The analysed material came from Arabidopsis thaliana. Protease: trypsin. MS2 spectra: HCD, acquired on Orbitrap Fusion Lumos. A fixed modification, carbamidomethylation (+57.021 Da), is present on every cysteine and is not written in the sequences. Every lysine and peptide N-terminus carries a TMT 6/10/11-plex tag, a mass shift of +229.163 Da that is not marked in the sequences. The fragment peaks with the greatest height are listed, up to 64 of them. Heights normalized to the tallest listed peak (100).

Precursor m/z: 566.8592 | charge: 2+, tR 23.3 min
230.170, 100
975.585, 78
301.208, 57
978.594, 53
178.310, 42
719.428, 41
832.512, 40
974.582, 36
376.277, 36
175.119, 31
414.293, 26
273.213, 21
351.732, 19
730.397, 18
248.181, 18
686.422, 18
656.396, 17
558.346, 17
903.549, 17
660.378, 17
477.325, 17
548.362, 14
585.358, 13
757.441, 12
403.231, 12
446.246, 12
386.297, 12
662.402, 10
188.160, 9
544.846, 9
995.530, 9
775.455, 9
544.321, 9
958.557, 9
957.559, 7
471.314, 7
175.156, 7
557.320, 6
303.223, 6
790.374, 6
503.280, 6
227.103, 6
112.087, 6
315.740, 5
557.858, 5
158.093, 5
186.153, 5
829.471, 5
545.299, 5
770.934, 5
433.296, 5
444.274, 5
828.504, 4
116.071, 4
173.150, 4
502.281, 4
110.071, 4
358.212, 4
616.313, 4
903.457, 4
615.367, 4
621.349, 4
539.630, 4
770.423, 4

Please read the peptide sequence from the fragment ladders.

For the precursor at m/z 566.8592 in charge state 2+, the neutral mass is 1131.704 Da.

Stepping through the y ions from the C-terminus, beginning from water plus a proton (19.018):
y1 376.277: +357.259 = K(+229.16)
y2 477.325: +101.048 = T
y3 548.362: +71.037 = A
y4 662.402: +114.040 = N
y5 719.428: +57.026 = G
y6 832.512: +113.084 = L/I
Gap between the last y ion and the whole peptide (MH+): 300.20 = A with the terminal +229.16

Start at 1.007 (a proton) and follow the b series from the N-terminus:
b1 301.208: +300.201 = A with the terminal +229.16
b2 414.293: +113.085 = L/I
b3 471.314: +57.021 = G
b4 585.358: +114.044 = N
b5 656.396: +71.038 = A
b6 757.441: +101.045 = T
MH+ minus water minus the last b ion: 357.26 = K(+229.16)

Peptide: AIGNATK | calculated mass: 1131.702 Da. The masses do not tell L from I, so that choice is not read from the ladders.

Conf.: 99%
Ion assignments: y1 (376.28), y2 (477.33), y3 (548.36), y4 (662.40), y5 (719.43), y6 (832.51), b1 (301.21), b2 (414.29), b3 (471.31), b4 (585.36), b5 (656.40), b6 (757.44), a1 (273.21), a2 (386.30), p-H2O++ (557.86), p-NH3++ (558.35), intact tag (230.17)
Apparently also in the isolation window: LSGQDVER (2+), giving y1 (175.12), y3 (403.23), b4 (615.37), b5 (730.40), y7 (790.37)